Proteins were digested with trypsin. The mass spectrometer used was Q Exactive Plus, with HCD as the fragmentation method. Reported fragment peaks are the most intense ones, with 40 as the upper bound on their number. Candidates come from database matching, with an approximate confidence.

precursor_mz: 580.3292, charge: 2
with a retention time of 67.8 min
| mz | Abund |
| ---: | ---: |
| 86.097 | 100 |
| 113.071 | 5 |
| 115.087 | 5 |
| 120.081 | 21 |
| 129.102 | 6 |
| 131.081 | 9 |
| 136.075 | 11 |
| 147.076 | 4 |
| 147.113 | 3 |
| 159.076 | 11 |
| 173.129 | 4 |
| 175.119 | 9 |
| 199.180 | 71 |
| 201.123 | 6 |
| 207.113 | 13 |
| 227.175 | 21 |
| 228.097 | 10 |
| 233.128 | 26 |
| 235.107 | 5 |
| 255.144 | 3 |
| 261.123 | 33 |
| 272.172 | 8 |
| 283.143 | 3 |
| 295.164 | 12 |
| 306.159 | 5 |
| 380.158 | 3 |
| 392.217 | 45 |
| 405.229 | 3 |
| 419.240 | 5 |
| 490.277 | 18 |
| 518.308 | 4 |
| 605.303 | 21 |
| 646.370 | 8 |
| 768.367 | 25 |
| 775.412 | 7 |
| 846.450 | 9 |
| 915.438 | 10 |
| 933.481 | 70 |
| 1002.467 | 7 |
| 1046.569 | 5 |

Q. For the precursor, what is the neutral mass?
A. (m/z − 1.00728) × 2 = 1158.644 Da.

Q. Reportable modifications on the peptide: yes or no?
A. Negative.

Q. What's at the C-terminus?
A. R (arginine).

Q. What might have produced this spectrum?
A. IISAEQLVMR
P(correct): 99%

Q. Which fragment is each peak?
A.
ion	m/z
imm(L/I)	86.097
internal IS-CO	173.129
y1	175.119
a2	199.180
internal IS	201.123
b2	227.175
y2	306.159
y3	405.229
y4	518.308
y5	646.370
y6	775.412
y7	846.450
y8	933.481
y9	1046.569
Apparently also in the isolation window: ASSFYDAFPR (2+, m/z 580.77): b2 159.076, y2 272.172, y3 419.240, y4 490.277, y5 605.303, y6 768.367, y7 915.438, y8 1002.467